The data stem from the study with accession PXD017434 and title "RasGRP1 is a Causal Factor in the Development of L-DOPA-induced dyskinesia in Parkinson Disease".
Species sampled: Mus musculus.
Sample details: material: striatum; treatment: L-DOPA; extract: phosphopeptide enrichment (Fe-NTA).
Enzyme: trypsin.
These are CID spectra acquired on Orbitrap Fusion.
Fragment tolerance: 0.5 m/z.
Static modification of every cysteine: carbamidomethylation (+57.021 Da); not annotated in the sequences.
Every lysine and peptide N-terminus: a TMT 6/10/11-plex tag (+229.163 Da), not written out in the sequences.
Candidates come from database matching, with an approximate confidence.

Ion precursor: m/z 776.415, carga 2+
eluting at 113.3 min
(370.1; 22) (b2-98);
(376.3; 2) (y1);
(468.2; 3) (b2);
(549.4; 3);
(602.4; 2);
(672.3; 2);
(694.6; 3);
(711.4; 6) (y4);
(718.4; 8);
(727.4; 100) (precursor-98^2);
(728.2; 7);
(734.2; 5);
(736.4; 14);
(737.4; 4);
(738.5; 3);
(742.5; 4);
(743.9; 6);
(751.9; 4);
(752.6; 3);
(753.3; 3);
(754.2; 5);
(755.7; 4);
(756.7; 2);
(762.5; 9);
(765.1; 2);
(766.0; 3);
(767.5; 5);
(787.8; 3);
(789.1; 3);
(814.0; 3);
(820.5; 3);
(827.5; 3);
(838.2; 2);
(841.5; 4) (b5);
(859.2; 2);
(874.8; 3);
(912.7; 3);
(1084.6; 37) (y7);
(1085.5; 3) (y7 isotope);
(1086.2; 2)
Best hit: AS(ph)PLYATYK (very high)
Mods: phosphorylation on S2
Theoretical neutral mass: 1550.8151 Da
Matched intensity: 58%
Cleavages seen: 3 of 8
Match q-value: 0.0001
Protein match: Brain-enriched guanylate kinase-associated protein (Begain, Q68EF6)
Protein's organism: Mus musculus
Observed mass: 1550.815 Da
Residues whose order the peaks leave open: A1-S2, P3-Y5, A6-Y8